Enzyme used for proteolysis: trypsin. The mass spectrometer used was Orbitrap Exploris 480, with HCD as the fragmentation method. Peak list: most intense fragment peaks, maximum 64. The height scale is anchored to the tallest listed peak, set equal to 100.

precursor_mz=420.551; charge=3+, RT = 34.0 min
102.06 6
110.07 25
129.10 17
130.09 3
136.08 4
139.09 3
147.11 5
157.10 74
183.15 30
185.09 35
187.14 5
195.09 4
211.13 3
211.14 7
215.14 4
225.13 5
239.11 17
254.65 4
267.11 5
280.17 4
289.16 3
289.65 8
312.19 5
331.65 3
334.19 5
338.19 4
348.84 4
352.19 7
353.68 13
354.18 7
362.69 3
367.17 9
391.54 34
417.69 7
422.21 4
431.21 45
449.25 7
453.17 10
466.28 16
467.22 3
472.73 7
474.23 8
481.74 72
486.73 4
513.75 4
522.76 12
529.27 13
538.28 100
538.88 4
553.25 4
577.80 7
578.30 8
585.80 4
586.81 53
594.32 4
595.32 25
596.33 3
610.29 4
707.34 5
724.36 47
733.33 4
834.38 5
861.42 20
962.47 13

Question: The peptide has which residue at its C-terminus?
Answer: That is lysine (K).

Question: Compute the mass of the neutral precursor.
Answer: (m/z − 1.00728) × 3 = 1258.631 Da.

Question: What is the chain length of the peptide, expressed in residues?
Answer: 10 residues long.

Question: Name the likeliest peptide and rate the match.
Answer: SPLTHEEYRK (confidence 99%)

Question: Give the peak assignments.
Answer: 147.11 [y1+], 466.28 [y3+], 595.32 [y4+], 724.36 [y5+], 362.69 [y5++], 861.42 [y6+], 431.21 [y6++], 962.47 [y7+], 481.74 [y7++], 538.28 [y8++], 586.81 [y9++], 391.54 [y9+++], 185.09 [b2+], 129.10 [y1-H2O+], 130.09 [y1-NH3+], 449.25 [y3-NH3+], 225.13 [y3-NH3++], 578.30 [y4-NH3+], 289.16 [y4-H2O++], 289.65 [y4-NH3++], 707.34 [y5-NH3+], 353.68 [y5-H2O++], 354.18 [y5-NH3++], 422.21 [y6-H2O++], 472.73 [y7-H2O++], 529.27 [y8-H2O++], 577.80 [y9-H2O++], 280.17 [b3-H2O+], 157.10 [a2+], 183.15 [internal-PL-CO], 187.14 [internal-LT-CO], 211.14 [internal-PL], 215.14 [internal-LT], 239.11 [internal-TH], 267.11 [internal-HE], 312.19 [internal-PLT], 102.06 [Imm-E], 110.07 [Imm-H], 136.08 [Imm-Y]